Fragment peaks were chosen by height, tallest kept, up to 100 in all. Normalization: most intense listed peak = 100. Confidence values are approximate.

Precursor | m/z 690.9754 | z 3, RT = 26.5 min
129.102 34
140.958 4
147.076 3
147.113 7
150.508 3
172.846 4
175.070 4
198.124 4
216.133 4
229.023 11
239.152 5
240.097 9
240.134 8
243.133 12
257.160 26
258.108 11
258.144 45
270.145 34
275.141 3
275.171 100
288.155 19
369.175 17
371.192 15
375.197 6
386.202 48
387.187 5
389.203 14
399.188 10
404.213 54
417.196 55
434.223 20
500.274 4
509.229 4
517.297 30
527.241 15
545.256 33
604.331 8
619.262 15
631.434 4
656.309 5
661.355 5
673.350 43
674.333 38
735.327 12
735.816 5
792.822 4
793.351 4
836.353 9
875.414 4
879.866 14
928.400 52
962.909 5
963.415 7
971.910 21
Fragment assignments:
* 928.400 = y16^2
* 971.910 = y17^2
* 619.262 = y16^3
* 879.866 = y15^2
* 735.327 = y12^2
* 836.353 = y14^2
* 963.415 = y17-18^2+i
* 375.197 = y6^2
* 962.909 = y17-18^2
* 216.133 = b2
* 198.124 = b2-18
Suggested sequence: KSPSSDSWTC[Carbamidomethyl]ADTSTERR
Chance of being right: 0.90
PTMs: carbamidomethylation on C10 | Formula: C82H131N27O34S | Precursor mass error: -1.4 ppm | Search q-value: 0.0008 | Protein's organism: Homo sapiens | Measured neutral mass: 2069.904 Da

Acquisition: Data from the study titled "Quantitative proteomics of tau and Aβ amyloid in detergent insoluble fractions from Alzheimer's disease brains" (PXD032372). The sample is from Homo sapiens. Sample details: material: frontal cortex; clinical group: Alzheimer's disease. The digest was prepared with trypsin. Fragment spectra were generated by HCD and measured on Orbitrap Eclipse.